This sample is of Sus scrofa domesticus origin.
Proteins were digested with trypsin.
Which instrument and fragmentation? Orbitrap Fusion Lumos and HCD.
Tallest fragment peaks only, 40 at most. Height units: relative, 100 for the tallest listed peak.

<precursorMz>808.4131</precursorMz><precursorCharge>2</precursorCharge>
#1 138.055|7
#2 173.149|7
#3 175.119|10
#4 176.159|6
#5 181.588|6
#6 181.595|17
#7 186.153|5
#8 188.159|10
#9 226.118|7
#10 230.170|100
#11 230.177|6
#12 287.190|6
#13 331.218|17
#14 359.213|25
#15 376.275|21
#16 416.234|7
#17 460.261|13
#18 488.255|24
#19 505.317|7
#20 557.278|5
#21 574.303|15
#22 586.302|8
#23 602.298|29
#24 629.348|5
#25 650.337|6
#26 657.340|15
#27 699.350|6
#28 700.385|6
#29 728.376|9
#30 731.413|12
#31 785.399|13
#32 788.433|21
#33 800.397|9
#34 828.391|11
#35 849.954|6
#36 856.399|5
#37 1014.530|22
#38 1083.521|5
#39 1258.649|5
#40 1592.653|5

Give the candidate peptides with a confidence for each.
[TMT6plex]-EENPEGPEEK[TMT6plex] 99%

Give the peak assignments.
ion	m/z
intact tag	230.17
a1	331.22
b1	359.21
y1	376.28
a2	460.26
b2	488.26
y2	505.32
a3	574.30
b3	602.30
b4	699.35
y4	731.41
y5	788.43
a5	800.40
b5	828.39
y7	1014.53

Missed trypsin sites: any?
No, none.

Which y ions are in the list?
y1, y2, y4, y5 and y7.